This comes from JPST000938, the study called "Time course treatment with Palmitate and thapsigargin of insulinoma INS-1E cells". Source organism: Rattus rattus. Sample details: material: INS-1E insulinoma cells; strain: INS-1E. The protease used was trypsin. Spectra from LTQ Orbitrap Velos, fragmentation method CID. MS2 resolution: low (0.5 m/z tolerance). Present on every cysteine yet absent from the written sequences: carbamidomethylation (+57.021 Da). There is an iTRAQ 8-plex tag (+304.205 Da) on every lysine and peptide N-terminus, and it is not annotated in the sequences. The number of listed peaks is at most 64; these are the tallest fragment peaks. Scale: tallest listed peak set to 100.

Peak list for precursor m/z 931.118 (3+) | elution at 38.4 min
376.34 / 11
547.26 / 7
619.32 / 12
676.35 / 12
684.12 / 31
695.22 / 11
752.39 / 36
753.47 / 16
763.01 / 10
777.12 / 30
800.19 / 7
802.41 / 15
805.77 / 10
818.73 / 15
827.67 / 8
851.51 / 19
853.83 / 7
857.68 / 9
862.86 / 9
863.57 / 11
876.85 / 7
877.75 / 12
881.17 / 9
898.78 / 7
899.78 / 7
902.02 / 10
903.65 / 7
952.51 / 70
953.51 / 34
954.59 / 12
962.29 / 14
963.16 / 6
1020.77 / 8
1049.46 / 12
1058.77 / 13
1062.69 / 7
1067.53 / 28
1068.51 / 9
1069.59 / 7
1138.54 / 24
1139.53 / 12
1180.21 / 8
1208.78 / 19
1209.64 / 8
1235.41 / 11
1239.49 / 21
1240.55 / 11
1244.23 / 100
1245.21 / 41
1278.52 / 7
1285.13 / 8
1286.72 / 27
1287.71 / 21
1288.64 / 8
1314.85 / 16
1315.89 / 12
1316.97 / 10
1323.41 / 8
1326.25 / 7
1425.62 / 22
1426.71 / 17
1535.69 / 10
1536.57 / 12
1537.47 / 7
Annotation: 695.22: y(5); 752.39: y(6); 851.51: y(7); 952.51: y(8); 1067.53: y(9); 1138.54: y(10); 1239.49: y(11); 1425.62: y(13); 1058.77: y(16)(2+); 1180.21: y(18)(2+); 1208.78: y(19)(2+); 376.34: b(1); 547.26: b(3); 619.32: b(6)(2+); 684.12: b(7)(2+); 777.12: b(9)(2+); 827.67: b(10)(2+); 862.86: b(11)(2+); 1020.77: b(14)(2+); 753.47: y(6) M+1; 953.51: y(8) M+1; 1068.51: y(9) M+1; 1139.53: y(10) M+1; 1240.55: y(11) M+1; 1426.71: y(13) M+1
Proposed peptide: AGNEKEEGETADTVGCCSLR (99%)
Modifications: only the fixed ones
Chemical formula: C98[13C]14H187N33[15N]2O43S2
Share of listed intensity explained: 48%
Bond coverage: 13 of 19
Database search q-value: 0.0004
Residues the ladder does not order: K5-E6, G8-E9, C16-R20